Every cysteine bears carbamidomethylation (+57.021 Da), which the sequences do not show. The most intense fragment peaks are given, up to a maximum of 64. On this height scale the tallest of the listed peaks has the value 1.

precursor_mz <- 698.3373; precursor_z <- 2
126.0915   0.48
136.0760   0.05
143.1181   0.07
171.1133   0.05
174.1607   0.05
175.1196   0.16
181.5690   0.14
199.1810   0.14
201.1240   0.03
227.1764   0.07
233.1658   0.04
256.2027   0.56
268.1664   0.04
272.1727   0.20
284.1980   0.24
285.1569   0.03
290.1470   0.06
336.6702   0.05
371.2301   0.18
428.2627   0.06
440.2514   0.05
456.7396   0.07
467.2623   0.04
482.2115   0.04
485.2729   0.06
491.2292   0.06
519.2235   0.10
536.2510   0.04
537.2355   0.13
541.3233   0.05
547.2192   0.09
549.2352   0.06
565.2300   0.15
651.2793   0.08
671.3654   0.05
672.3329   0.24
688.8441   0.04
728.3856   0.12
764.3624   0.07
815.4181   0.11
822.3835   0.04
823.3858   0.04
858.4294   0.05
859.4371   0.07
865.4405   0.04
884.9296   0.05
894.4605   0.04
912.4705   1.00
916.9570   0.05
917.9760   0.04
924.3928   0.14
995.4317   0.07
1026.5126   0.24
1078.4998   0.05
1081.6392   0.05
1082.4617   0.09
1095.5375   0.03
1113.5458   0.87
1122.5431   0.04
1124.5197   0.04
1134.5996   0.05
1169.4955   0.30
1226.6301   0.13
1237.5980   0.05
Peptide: LLSSACIDETMR
Confidence in the match: 99%
Modified residues: only the fixed ones; Chemical formula: C56H98N16O21S2; Calculated monoisotopic mass: 1394.6534 Da; Share of listed intensity explained: 16%; Organism: Saccharomyces cerevisiae; Precursor neutral mass: 1394.660 Da
Assigned peaks:
ion	m/z
y1 +R	175.1196
y4 +ETM	536.2510
y5 +D	651.2793
y6 +I	764.3624
y7 +C	924.3928
y8 +A	995.4317
y9 +S	1082.4617
y10 +S	1169.4955
b2 +LL	227.1764
y4-NH3	519.2235
a2	199.1810

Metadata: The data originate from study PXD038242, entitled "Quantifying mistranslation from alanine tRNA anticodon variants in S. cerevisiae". The sample was obtained from Saccharomyces cerevisiae. The study measures how much alanine is wrongly incorporated into yeast proteins when cells express one of 57 alanine tRNAs with altered anticodons. Each strain carries a single-copy plasmid with one tRNA variant under doxycycline induction, and the proteome is analysed by LC-MS/MS to detect substitutions of the codon-specified amino acid by alanine. Conditions of this sample: material: cells; medium: medium lacking leucine and uracil. Proteolysis: trypsin. The measurements used Orbitrap Eclipse as the mass spectrometer and HCD for fragmentation.